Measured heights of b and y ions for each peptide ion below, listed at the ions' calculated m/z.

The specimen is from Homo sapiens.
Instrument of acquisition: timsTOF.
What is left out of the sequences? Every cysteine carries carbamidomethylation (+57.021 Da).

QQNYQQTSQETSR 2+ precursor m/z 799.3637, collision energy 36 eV
492.241[100] "y4+"
620.300[56] "y5+"
662.289[99] "b5+"
707.332[79] "y6+"
790.348[95] "b6+"
808.380[94] "y7+"
936.438[78] "y8+"
1064.497[58] "y9+"
1341.603[52] "y11+"

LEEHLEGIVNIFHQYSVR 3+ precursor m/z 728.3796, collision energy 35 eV
361.219[23] "y3+"
372.177[17] "b3+"
395.204[67] "y6++"
468.738[44] "y7++"
509.235[68] "b4+"
510.772[29] "b9++"
524.283[27] "y4+"
525.280[19] "y8++"
567.793[37] "b10++"
582.301[39] "y9++"
622.320[19] "b5+"
624.335[20] "b11++"
631.836[26] "y10++"
652.341[62] "y5+"
688.378[24] "y11++"
716.888[16] "y12++"
751.362[30] "b6+"
766.399[29] "b13++"
781.410[27] "y13++"
789.400[33] "y6+"
808.384[25] "b7+"
830.428[24] "b14++"
837.952[43] "y14++"
906.481[100] "y15++"
911.960[30] "b15++"
921.468[30] "b8+"
936.469[36] "y7+"
955.476[34] "b16++"
971.003[52] "y16++"
1020.536[20] "b9+"
1035.524[10] "y17++"
1049.553[15] "y8+"
1134.579[22] "b10+"
1163.596[24] "y9+"
1247.663[17] "b11+"
1394.731[8] "b12+"

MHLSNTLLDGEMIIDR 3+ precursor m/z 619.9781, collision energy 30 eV
269.107[94] "b2+"
290.146[33] "y2+"
324.181[56] "y5++"
342.660[65] "b6++"
382.191[26] "b3+"
399.202[28] "b7++"
403.230[30] "y3+"
455.744[37] "b8++"
469.223[36] "b4+"
516.314[78] "y4+"
531.268[21] "y9++"
583.266[28] "b5+"
606.290[31] "b11++"
647.354[51] "y5+"
684.313[92] "b6+"
776.397[47] "y6+"
797.397[27] "b7+"
833.419[29] "y7+"
910.482[32] "b8+"
948.445[100] "y8+"
1025.508[34] "b9+"
1061.530[39] "y9+"
1082.530[11] "b10+"
1174.614[25] "y10+"
1211.573[27] "b11+"
1342.613[11] "b12+"
1455.697[40] "b13+"

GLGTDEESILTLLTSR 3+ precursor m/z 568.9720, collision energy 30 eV
262.151[100] "y2+"
363.199[46] "y3+"
444.209[34] "b5+"
476.283[53] "y4+"
589.367[43] "y5+"
690.414[82] "y6+"
789.326[51] "b8+"
803.499[40] "y7+"
824.444[54] "y15++"
902.410[52] "b9+"
1003.615[39] "y9+"
1015.494[29] "b10+"
1229.626[25] "b12+"

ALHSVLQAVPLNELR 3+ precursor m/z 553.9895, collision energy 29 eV
288.203[10] "y2+"
322.187[9] "b3+"
322.690[12] "y5++"
371.216[22] "y6++"
375.219[17] "b7++"
409.219[7] "b4+"
410.737[15] "b8++"
417.246[21] "y3+"
460.272[8] "b9++"
508.288[17] "b5+"
531.289[9] "y4+"
621.372[21] "b6+"
622.362[9] "b12++"
644.373[15] "y5+"
686.883[15] "b13++"
741.425[100] "y6+"
743.425[16] "b14++"
749.430[12] "b7+"
820.468[34] "b8+"
840.494[5] "y7+"
911.531[7] "y8+"
919.536[22] "b9+"

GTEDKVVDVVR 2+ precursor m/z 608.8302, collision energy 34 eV
274.187[25] "y2+"
373.256[45] "y3+"
403.146[34] "b4+"
488.283[36] "y4+"
531.241[14] "b5+"
587.351[100] "y5+"
630.309[41] "b6+"
686.420[56] "y6+"
729.378[21] "b7+"
814.515[21] "y7+"
844.405[38] "b8+"
929.541[48] "y8+"
1058.584[21] "y9+"

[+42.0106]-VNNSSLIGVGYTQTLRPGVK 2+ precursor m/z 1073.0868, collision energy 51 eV
370.172[61] "b3+"
400.255[82] "y4+"
457.204[61] "b4+"
544.236[100] "b5+"
556.357[80] "y5+"
657.320[72] "b6+"
669.441[63] "y6+"
770.404[36] "b7+"
770.488[33] "y7+"
827.426[76] "b8+"
926.494[68] "b9+"
999.595[87] "y9+"
1219.679[68] "y11+"
1375.769[55] "y13+"
1488.853[37] "y14+"
1601.937[30] "y15+"